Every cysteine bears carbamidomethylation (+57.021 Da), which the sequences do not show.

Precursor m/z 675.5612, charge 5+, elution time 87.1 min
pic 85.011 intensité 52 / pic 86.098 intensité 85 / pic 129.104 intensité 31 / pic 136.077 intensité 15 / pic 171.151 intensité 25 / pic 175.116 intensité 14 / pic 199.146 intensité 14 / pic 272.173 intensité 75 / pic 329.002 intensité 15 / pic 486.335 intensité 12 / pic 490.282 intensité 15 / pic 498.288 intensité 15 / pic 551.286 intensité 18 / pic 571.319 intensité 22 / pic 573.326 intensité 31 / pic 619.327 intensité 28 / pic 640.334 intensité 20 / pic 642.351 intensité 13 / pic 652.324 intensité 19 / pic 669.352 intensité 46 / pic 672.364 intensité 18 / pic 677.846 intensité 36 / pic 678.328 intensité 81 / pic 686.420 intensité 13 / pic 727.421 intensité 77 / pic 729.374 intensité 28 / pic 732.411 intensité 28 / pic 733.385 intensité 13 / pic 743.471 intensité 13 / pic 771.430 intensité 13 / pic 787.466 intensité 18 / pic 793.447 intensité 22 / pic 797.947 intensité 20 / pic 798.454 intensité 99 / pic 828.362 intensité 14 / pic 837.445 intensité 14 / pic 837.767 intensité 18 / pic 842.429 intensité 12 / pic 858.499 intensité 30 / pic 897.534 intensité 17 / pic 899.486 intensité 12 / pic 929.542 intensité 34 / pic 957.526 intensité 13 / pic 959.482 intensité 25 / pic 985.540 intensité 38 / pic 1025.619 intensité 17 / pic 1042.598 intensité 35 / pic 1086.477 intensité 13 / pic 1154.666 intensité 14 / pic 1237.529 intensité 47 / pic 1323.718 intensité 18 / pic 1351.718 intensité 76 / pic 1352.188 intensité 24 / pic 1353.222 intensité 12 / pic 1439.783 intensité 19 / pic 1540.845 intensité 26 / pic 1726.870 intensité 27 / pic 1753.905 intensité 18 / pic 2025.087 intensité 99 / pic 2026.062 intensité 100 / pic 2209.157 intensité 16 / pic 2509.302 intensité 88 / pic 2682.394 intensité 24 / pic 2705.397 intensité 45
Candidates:
  VVDALGNPVDGKGPLGNTETDAVEKVAPGVIWR - 0.90
Molecular formula: C149H241N41O48
Theoretical neutral mass: 3372.7678 Da
Mass error: +0.5 ppm
Share of listed intensity explained: 35%
Bond coverage: 13 of 32
Protein's organism: Pseudomonas fluorescens
Neutral mass: 3372.770 Da
Order taken from the database: D3-L5, G6-N7, P8-V9, D10-K12, G13-E19, D21-V23, P28-W32
Fragment ions:
pic 85.011 intensité 52 <?> / pic 86.098 intensité 85 <imm(L/I)> / pic 129.104 intensité 31 <?> / pic 136.077 intensité 15 <?> / pic 171.151 intensité 25 <a2> / pic 175.116 intensité 14 <y1> / pic 199.146 intensité 14 <b2> / pic 272.173 intensité 75 <?> / pic 329.002 intensité 15 <?> / pic 486.335 intensité 12 <?> / pic 490.282 intensité 15 <?> / pic 498.288 intensité 15 <b5> / pic 551.286 intensité 18 <?> / pic 571.319 intensité 22 <?> / pic 573.326 intensité 31 <?> / pic 619.327 intensité 28 <?> / pic 640.334 intensité 20 <?> / pic 642.351 intensité 13 <?> / pic 652.324 intensité 19 <b7-NH3> / pic 669.352 intensité 46 <b7> / pic 672.364 intensité 18 <?> / pic 677.846 intensité 36 <?> / pic 678.328 intensité 81 <?> / pic 686.420 intensité 13 <?> / pic 727.421 intensité 77 <y6> / pic 729.374 intensité 28 <?> / pic 732.411 intensité 28 <?> / pic 733.385 intensité 13 <?> / pic 743.471 intensité 13 <?> / pic 771.430 intensité 13 <?> / pic 787.466 intensité 18 <?> / pic 793.447 intensité 22 <?> / pic 797.947 intensité 20 <?> / pic 798.454 intensité 99 <y7> / pic 828.362 intensité 14 <?> / pic 837.445 intensité 14 <?> / pic 837.767 intensité 18 <?> / pic 842.429 intensité 12 <?> / pic 858.499 intensité 30 <?> / pic 897.534 intensité 17 <y8> / pic 899.486 intensité 12 <?> / pic 929.542 intensité 34 <?> / pic 957.526 intensité 13 <?> / pic 959.482 intensité 25 <b20-NH3^2> / pic 985.540 intensité 38 <?> / pic 1025.619 intensité 17 <y9> / pic 1042.598 intensité 35 <?> / pic 1086.477 intensité 13 <?> / pic 1154.666 intensité 14 <y10> / pic 1237.529 intensité 47 <?> / pic 1323.718 intensité 18 <?> / pic 1351.718 intensité 76 <?> / pic 1352.188 intensité 24 <?> / pic 1353.222 intensité 12 <y26^2> / pic 1439.783 intensité 19 <y13> / pic 1540.845 intensité 26 <y14> / pic 1726.870 intensité 27 <?> / pic 1753.905 intensité 18 <y16-NH3> / pic 2025.087 intensité 99 <?> / pic 2026.062 intensité 100 <?> / pic 2209.157 intensité 16 <y21> / pic 2509.302 intensité 88 <y24> / pic 2682.394 intensité 24 <?> / pic 2705.397 intensité 45 <y26>

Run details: Species: Pseudomonas fluorescens. Enzyme used for proteolysis: trypsin. Spectra from TripleTOF 6600.